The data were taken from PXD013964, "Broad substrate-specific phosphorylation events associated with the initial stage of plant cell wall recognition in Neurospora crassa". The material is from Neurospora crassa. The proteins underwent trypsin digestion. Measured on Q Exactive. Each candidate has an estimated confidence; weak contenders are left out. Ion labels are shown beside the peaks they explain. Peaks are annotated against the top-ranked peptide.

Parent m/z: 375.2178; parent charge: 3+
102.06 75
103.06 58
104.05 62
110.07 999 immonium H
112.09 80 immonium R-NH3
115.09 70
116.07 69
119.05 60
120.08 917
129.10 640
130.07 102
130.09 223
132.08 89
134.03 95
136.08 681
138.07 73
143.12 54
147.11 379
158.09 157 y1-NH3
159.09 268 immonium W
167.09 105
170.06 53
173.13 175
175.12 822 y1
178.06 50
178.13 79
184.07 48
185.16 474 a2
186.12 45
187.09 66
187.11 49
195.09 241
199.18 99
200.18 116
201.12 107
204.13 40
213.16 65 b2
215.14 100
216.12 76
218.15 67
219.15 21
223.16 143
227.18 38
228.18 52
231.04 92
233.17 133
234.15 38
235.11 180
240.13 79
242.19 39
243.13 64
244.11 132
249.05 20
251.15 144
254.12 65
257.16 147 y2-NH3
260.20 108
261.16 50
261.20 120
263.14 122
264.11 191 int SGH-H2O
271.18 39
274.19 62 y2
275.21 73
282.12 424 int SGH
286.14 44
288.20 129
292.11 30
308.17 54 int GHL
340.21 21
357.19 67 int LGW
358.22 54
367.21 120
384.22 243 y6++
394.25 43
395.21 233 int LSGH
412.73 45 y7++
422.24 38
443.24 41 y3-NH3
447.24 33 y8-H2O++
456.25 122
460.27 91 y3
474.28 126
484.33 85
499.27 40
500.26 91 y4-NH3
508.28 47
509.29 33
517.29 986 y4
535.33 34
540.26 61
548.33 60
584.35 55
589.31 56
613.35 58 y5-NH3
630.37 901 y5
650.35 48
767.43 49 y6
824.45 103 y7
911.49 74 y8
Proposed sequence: VLSGHLGWVR - 99%
Modified residues: none
Chemical formula: C52H82N16O12
Precursor error: +1.6 ppm
Backbone bonds with an ion: 8 of 9
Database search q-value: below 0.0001